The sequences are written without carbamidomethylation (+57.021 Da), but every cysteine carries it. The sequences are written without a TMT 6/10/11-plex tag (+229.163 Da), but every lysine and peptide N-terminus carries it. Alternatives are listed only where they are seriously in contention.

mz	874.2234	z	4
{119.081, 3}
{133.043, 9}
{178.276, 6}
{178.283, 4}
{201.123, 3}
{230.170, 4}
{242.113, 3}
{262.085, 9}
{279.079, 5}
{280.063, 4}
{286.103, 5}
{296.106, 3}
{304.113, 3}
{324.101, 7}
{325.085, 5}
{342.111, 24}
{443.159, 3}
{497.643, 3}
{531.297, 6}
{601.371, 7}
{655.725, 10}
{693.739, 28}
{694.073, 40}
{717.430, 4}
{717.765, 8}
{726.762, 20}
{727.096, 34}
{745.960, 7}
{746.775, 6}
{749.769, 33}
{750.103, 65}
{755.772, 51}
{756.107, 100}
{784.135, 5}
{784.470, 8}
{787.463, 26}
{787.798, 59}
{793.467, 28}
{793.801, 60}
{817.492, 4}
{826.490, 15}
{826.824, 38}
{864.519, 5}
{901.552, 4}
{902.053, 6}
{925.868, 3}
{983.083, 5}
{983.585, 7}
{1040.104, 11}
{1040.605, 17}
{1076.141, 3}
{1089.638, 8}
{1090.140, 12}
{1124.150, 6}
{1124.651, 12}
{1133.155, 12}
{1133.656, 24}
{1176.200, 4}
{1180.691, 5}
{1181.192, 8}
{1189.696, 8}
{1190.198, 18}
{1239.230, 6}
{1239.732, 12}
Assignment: SVDKSTGKPTLYNVSLVLSDTASTCY
P(correct): 90%
PTMs: only the fixed ones; Formula: C145[13C]12H256N33[15N]3O50S; Theoretical neutral mass: 3492.8630 Da; Precursor mass error: +0.4 ppm; Bond coverage: 12 of 25; Precursor neutral mass: 3492.864 Da
Annotation: 342.111 is y2, 443.159 is y3, 531.297 is b3, 1133.656 is b7, 745.960 is b8 2+, 497.643 is b8 3+, 901.552 is b11 2+, 601.371 is b11 3+, 983.083 is b12 2+, 655.725 is b12 3+, 1040.104 is b13 2+, 693.739 is b13 3+, 1089.638 is b14 2+, 726.762 is b14 3+, 1133.155 is b15 2+, 755.772 is b15 3+, 1189.696 is b16 2+, 793.467 is b16 3+, 1239.230 is b17 2+, 826.490 is b17 3+, 324.101 is y2-H2O, 1124.150 is b15-H2O 2+, 1124.651 is b15-NH3 2+, 1180.691 is b16-H2O 2+, 1181.192 is b16-NH3 2+, 286.103 is SDT-H2O internal, 304.113 is SDT internal, 133.043 is imm(C(cam)), 230.170 is whole tag, 694.073 is b13 3+ 13C, 727.096 is b14 3+ 13C, 756.107 is b15 3+ 13C, 793.801 is b16 3+ 13C, 826.824 is b17 3+ 13C, 902.053 is b11 2+ 13C, 983.585 is b12 2+ 13C, 1040.605 is b13 2+ 13C, 1090.140 is b14 2+ 13C, 1190.198 is b16 2+ 13C, 1239.732 is b17 2+ 13C

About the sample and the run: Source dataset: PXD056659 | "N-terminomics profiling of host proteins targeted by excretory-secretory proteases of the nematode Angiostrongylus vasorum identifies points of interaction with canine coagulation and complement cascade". Species listed for the study: Canis lupus familiaris and Angiostrongylus vasorum. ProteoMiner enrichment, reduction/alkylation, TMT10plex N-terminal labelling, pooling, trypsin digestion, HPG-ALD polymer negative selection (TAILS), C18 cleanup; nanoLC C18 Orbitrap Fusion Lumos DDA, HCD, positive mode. Sample conditions: material: plasma (citrate); health: healthy; tmt channels: Angiostrongylus vasorum ESP-treated and PBS control, 5 dogs each; extract: post-polymer N-terminal peptides (TAILS). Digest: trypsin. Setup: Orbitrap Fusion Lumos, HCD.